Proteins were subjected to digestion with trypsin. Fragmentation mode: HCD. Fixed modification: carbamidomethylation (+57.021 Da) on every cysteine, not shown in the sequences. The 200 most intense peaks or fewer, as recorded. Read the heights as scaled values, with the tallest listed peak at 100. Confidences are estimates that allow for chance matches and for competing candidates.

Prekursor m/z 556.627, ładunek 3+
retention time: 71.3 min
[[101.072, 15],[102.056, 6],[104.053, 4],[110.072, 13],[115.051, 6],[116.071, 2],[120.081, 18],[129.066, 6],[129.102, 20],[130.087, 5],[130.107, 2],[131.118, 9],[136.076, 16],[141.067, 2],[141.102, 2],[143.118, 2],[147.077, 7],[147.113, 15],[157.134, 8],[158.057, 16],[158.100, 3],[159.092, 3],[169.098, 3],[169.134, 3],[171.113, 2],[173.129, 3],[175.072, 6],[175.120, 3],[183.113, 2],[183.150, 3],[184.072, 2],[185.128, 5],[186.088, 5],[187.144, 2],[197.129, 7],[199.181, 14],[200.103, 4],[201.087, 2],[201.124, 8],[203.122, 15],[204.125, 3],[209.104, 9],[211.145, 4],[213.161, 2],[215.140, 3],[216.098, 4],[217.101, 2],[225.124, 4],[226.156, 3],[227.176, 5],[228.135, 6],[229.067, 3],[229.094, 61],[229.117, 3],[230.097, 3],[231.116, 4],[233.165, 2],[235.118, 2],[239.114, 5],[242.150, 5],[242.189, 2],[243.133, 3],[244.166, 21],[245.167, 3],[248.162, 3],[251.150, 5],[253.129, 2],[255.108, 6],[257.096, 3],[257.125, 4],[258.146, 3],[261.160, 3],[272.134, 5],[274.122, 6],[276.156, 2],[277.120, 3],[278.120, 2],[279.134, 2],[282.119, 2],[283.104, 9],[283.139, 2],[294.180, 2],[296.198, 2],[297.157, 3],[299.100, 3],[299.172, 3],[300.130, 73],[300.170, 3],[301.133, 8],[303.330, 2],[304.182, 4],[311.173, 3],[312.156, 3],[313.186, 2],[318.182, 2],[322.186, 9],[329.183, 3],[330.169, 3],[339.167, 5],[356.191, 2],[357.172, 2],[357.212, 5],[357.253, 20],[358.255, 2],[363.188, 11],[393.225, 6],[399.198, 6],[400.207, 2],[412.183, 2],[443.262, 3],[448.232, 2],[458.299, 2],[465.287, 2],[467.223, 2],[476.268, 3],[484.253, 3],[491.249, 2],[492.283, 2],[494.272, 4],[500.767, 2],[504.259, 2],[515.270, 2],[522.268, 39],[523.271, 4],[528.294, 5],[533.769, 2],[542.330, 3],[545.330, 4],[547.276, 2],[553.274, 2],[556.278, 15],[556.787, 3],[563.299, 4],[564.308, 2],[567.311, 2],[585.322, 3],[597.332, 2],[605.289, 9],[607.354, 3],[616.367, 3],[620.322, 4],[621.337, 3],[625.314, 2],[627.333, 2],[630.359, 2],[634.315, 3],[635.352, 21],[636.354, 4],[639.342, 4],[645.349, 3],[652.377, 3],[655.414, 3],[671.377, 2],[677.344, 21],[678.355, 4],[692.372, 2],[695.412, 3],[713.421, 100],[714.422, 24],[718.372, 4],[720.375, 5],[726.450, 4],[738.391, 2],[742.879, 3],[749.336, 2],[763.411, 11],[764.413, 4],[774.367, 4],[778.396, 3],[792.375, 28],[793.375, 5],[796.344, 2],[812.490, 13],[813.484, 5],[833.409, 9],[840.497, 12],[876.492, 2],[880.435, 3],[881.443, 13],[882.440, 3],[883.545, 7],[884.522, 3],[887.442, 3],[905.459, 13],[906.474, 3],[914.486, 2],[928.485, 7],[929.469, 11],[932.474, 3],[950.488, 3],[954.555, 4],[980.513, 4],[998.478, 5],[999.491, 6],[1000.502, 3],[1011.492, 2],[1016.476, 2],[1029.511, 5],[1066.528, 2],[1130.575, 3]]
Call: SSLLHTPVDLNNETK
P(correct): 90%
PTMs: none | Elemental formula: C71H118N20O26 | Monoisotopic mass: 1666.8526 Da | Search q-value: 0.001 | Neutral mass: 1666.859 Da | Peptide ends: one end was not made by the enzyme
Interpreted peaks:
m/z 147.113: y1
m/z 248.162: y2
m/z 491.249: y4
m/z 605.289: y5
m/z 718.372: y6
m/z 833.409: y7
m/z 932.474: y8
m/z 1029.511: y9
m/z 515.270: y9²⁺
m/z 1130.575: y10
m/z 634.315: y11²⁺
m/z 175.072: b2
m/z 639.342: b6
m/z 950.488: b9
m/z 129.102: y1-H2O
m/z 130.087: y1-NH3
m/z 116.071: y2-NH3²⁺
m/z 625.314: y11-H2O²⁺
m/z 738.391: y13-H2O²⁺
m/z 621.337: b6-H2O
m/z 311.173: b6-H2O²⁺
m/z 147.077: a2
m/z 102.056: imm. E
m/z 110.072: imm. H
m/z 130.107: y1-H2O M+1